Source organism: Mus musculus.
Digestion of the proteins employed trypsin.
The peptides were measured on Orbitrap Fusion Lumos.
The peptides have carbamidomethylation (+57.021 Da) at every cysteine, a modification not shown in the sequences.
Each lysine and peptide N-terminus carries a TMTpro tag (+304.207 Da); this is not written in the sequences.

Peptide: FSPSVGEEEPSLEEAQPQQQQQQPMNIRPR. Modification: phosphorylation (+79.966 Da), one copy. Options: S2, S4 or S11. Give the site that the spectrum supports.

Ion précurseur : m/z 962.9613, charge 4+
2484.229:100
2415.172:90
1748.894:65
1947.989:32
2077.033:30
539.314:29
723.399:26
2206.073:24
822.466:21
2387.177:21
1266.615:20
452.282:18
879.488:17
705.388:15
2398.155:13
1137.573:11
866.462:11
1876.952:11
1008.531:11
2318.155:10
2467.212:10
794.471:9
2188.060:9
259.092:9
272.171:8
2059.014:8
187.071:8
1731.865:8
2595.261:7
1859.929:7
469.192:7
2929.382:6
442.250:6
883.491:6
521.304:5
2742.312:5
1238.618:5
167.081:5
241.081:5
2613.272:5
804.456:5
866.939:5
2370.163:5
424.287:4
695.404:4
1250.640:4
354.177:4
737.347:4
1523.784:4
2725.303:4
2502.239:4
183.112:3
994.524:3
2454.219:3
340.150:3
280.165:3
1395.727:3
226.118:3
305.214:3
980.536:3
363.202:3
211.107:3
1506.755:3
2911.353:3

The ion evidence from b4 at 723.399, b5 at 822.466 and b9 at 1266.615 matches a modified S11 and not a modification on S4. A modification at S11 accounts for b2 at 539.314, b4 at 723.399 and b5 at 822.466, whereas one at S2 does not. The location is S11: FSPSVGEEEPS[Phospho]LEEAQPQQQQQQPMNIRPR.

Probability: 99%
Labelled peaks: 187.071 GE internal, 226.118 QP internal, 241.081 EE-H2O internal, 259.092 EE internal, 272.171 y2, 305.214 tag ion, 354.177 QPQ internal, 424.287 a1, 442.250 y7^2+, 452.282 b1, 521.304 b2-H2O, 539.314 b2, 695.404 a4, 705.388 b4-H2O, 723.399 b4, 794.471 a5, 804.456 b5-H2O, 822.466 b5, 866.462 y7-NH3, 879.488 b6, 883.491 y7, 980.536 a7, 994.524 y8-NH3, 1008.531 b7, 1137.573 b8, 1238.618 a9, 1250.640 y10-NH3, 1266.615 b9, 1395.727 y11, 1506.755 y12-NH3, 1523.784 y12, 1731.865 y14-NH3, 1748.894 y14, 1859.929 y15-NH3, 1876.952 y15, 1947.989 y16, 2059.014 y17-H2O, 2077.033 y17, 2188.060 y18-H2O, 2206.073 y18, 2929.382 y25-H3PO4